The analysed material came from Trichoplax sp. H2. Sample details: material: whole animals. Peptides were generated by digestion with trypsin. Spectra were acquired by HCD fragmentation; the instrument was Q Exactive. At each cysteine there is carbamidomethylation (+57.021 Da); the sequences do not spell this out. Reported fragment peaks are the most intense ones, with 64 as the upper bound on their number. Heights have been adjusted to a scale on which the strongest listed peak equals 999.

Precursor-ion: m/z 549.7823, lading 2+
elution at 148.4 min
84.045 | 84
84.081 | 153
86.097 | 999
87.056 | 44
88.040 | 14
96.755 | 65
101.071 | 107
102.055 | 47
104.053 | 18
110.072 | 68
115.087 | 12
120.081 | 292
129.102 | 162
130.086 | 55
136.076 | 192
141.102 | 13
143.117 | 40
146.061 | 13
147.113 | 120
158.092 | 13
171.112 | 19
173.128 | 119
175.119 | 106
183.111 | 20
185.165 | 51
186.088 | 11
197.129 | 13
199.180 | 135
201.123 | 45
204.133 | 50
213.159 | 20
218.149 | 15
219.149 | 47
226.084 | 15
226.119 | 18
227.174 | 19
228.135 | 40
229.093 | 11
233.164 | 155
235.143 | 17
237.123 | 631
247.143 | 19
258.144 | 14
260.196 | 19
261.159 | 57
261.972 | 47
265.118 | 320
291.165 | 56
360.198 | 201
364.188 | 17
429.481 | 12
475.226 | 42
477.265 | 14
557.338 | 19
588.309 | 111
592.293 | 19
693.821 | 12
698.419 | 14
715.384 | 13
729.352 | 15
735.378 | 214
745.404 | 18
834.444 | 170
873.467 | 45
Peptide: TYVFLDGQR
How sure: 99%
Mods: none
Formula: C50H75N13O15
Monoisotopic mass: 1097.5506 Da
Precursor error: -0.5 ppm
Bonds covered: 6 of 8
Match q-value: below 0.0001
Residues the ladder does not order: T1-Y2, G7-Q8
Peak annotations:
175.119  y(1)
360.198  y(3)
475.226  y(4)
588.309  y(5)
735.378  y(6)
834.444  y(7)
265.118  b(2)
364.188  b(3)
158.092  y(1)-NH3
237.123  a(2)
186.088  int(GQ)
219.149  int(VF-CO)
247.143  int(VF)
84.045  immonium Q-NH3
86.097  immonium L/I
88.040  immonium D
101.071  immonium Q
120.081  immonium F
136.076  immonium Y
Probably co-isolated: IFINNEWHDSVSGK, charge 3, m/z 549.27; its peaks: y(1) 147.113, y(2) 204.133, b(2) 261.159, y(3) 291.165, y(5) 477.265, y(6) 592.293, y(7) 729.352